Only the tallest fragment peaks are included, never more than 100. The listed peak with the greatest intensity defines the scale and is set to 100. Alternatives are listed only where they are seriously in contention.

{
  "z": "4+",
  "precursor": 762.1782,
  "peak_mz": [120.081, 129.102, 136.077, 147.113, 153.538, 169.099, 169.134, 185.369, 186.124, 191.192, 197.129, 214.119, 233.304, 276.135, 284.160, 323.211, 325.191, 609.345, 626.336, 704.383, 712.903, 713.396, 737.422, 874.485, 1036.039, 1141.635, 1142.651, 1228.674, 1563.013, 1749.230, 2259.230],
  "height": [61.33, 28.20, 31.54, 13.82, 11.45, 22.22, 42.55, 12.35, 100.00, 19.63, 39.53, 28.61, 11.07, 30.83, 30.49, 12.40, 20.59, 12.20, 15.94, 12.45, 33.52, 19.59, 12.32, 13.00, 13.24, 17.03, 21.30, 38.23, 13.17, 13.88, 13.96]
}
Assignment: GALPTWLAPVQFQVIPVSPAVHLDYAKK (prob. 0.90)
Mods: none
Formula: C146H225N35O36
Calculated mass: 3044.6851 Da
Precursor mass error: -0.5 ppm
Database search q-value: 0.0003
Protein match: Threonine--tRNA ligase 1 (thrS, P18255)
Protein positions: 539-566
Precursor neutral mass: 3044.684 Da
Stretches of unproven order: G1-W6, L7-I15, P16-V17, P19-A20, L23-K27
Annotated peaks:
imm(F)	120.081
y11	1228.674
y13^2+	712.903
imm(Y)	136.077
int(PVS)	284.160
y1-H2O	129.102
y8^3+	325.191
y10	1141.635
b6	626.336
y1	147.113
y7	874.485
y13-NH3^2+	704.383
y6	737.422

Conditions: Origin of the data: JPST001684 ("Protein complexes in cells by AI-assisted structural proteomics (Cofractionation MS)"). The sample was taken from Bacillus subtilis subsp. subtilis str. 168. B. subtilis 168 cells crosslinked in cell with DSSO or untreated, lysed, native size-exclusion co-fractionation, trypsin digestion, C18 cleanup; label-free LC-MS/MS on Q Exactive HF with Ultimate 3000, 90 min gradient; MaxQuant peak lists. Sample details: strain: 168. Proteins were subjected to digestion with trypsin.